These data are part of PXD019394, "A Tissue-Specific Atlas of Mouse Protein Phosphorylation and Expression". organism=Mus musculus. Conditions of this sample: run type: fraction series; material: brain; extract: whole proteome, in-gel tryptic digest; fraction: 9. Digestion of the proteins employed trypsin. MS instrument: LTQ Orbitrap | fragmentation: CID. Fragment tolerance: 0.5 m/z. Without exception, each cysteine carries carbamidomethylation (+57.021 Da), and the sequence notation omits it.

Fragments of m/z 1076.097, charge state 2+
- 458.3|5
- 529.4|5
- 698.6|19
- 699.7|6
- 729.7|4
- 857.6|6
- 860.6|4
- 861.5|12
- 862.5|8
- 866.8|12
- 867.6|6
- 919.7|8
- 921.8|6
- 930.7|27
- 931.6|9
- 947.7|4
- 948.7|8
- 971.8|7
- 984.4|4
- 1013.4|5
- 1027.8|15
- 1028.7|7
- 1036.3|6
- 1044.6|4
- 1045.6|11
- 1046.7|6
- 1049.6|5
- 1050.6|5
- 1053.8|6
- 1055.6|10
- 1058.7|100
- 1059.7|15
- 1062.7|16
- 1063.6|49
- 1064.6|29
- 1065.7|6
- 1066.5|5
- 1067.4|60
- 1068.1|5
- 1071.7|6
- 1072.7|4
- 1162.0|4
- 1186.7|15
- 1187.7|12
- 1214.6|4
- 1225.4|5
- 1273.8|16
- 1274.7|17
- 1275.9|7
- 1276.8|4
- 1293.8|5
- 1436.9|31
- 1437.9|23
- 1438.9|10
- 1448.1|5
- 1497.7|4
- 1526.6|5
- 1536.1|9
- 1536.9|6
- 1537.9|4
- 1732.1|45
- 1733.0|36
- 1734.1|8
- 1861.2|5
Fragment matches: 458.3 -> y(4), 529.4 -> y(5), 729.7 -> y(7), 971.8 -> y(9), 1186.7 -> y(11), 1273.8 -> y(12), 1436.9 -> y(13), 1536.1 -> y(14), 1732.1 -> y(16), 866.8 -> y(16)^2+, 1293.8 -> b(11), 1055.6 -> y(10)-NH3, 698.6 -> b(6)-NH3, 860.6 -> b(7)-H2O, 861.5 -> b(7)-NH3, 947.7 -> b(8)-H2O, 948.7 -> b(8)-NH3, 1062.7 -> b(9)-NH3, 1861.2 -> b(17)-NH3, 930.7 -> y(17)^2+ or b(17)-H2O^2+, 1067.4 -> precursor-H2O^2+, 699.7 -> b(6)-NH3 iso1, 862.5 -> b(7)-NH3 iso1, 1187.7 -> y(11) iso1, 1437.9 -> y(13) iso1, 1536.9 -> y(14) iso1, 1733.0 -> y(16) iso1
Best match: QYKPVVYSNTIQ(deam)SLAAIVR
Est. probability: 85%
Next best: QYKPVVYSN(deam)TIQSLAAIVR (10%)
The fragments leave the site open.
Mods: deamidation on Q12
Share of listed intensity explained: 50%
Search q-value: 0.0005
From protein: Guanine nucleotide-binding protein G(o) subunit alpha (Gnao1, P18872)
Residues: 68-86
Species: Mus musculus
Neutral mass: 2150.179 Da